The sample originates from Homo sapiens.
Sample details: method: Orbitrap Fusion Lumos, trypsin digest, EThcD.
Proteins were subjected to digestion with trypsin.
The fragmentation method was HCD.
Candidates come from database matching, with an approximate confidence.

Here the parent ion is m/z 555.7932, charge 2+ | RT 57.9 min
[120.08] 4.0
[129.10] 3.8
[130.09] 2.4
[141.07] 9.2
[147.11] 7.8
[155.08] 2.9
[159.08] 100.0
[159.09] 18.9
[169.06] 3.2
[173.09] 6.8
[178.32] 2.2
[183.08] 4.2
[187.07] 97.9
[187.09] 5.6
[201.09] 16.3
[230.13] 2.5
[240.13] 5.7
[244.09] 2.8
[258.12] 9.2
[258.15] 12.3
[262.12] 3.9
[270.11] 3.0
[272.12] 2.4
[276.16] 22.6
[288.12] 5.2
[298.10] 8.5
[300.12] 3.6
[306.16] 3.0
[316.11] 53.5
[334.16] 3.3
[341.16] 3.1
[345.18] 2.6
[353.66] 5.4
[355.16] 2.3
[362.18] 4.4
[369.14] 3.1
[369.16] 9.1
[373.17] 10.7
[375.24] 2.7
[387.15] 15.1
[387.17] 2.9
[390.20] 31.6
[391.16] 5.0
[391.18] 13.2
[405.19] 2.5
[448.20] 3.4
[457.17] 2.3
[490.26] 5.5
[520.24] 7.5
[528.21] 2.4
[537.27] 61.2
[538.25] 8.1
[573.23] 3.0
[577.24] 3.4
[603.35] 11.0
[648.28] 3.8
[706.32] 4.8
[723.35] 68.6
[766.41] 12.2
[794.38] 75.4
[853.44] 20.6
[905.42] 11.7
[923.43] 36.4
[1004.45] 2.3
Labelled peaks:
m/z 375.24: y3 +VTR
m/z 490.26: y4 +N[Deamidated]
m/z 603.35: y5 +L
m/z 766.41: y6 +Y
m/z 853.44: y7 +S
m/z 258.15: b3 +GSL
m/z 345.18: b4 +S
m/z 240.13: b3-H2O
Top hit: GSLSYLN[Deamidated]VTR (80%)
Observed mass: 1109.572 Da